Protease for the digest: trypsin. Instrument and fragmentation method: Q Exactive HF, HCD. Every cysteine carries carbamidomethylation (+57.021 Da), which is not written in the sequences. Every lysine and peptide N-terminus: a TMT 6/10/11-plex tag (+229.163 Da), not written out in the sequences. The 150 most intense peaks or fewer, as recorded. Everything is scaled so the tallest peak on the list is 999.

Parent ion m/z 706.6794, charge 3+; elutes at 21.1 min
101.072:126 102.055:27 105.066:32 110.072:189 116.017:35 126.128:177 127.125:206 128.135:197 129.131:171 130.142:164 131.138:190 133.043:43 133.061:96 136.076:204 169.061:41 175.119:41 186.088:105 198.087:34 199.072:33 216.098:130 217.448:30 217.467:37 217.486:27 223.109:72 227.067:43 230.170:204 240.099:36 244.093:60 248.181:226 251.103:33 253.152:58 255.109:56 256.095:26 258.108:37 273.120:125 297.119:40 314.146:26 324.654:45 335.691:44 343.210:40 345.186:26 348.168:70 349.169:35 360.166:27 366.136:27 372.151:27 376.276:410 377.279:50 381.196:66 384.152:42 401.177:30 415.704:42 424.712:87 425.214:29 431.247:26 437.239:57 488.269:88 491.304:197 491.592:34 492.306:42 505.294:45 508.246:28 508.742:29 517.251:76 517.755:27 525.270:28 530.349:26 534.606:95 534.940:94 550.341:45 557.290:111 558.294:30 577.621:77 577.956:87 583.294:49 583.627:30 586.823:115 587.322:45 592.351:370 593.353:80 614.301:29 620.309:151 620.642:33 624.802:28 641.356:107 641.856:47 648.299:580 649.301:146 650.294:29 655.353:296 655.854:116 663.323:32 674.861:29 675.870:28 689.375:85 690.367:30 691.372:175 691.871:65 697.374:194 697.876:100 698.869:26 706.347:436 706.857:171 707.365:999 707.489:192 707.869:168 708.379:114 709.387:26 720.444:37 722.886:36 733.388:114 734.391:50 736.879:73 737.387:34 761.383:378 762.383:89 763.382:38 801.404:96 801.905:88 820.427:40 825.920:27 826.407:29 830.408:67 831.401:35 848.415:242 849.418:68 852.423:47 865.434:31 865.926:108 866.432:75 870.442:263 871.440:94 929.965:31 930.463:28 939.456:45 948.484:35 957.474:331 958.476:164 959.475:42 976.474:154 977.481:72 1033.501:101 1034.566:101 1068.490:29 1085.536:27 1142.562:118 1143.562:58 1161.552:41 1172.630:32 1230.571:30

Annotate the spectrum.
376.276 = y1+ | 491.304 = y2+ | 592.351 = y3+ | 870.442 = y5+ | 957.474 = y6+ | 1085.536 = y7+ | 1142.562 = y8+ | 431.247 = b3+ | 488.269 = b4+ | 648.299 = b5+ | 761.383 = b6+ | 848.415 = b7+ | 976.474 = b8+ | 1033.501 = b9+ | 1161.552 = b10+ | 689.375 = y4-H2O+ | 345.186 = y4-H2O++ | 939.456 = y6-H2O+ | 830.408 = b7-H2O+ | 1230.571 = b11-H2O+ | 733.388 = a6+ | 948.484 = a8+ | 186.088 = internal QG | 198.087 = internal SQ-H2O | 216.098 = internal SQ | 223.109 = internal SY-CO | 251.103 = internal SY | 255.109 = internal SQG-H2O | 273.120 = internal SQG | 314.146 = internal QGQ | 401.177 = internal SQGQ | 101.072 = imm Q | 133.043 = imm C(cam) | 136.076 = imm Y | 230.170 = tag ion | 126.128 = reporter ion | 127.125 = reporter ion | 128.135 = reporter ion | 129.131 = reporter ion | 130.142 = reporter ion | 131.138 = reporter ion | 377.279 = y1+ M+1 | 492.306 = y2+ M+1 | 593.353 = y3+ M+1 | 649.301 = b5+ M+1 | 734.391 = a6+ M+1 | 762.383 = b6+ M+1 | 763.382 = b6+ M+2 | 849.418 = b7+ M+1 | 871.440 = y5+ M+1 | 958.476 = y6+ M+1 | 959.475 = y6+ M+2 | 977.481 = b8+ M+1 | 1143.562 = y8+ M+1

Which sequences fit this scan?
1. SGGGCISQGQSYDTDK, 0.99

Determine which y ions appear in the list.
y1, y2, y3, y5, y6, y7 and y8.

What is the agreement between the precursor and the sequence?
m/z calculated: 706.6773. Resulting error: +3.0 ppm.

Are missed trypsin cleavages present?
It has none.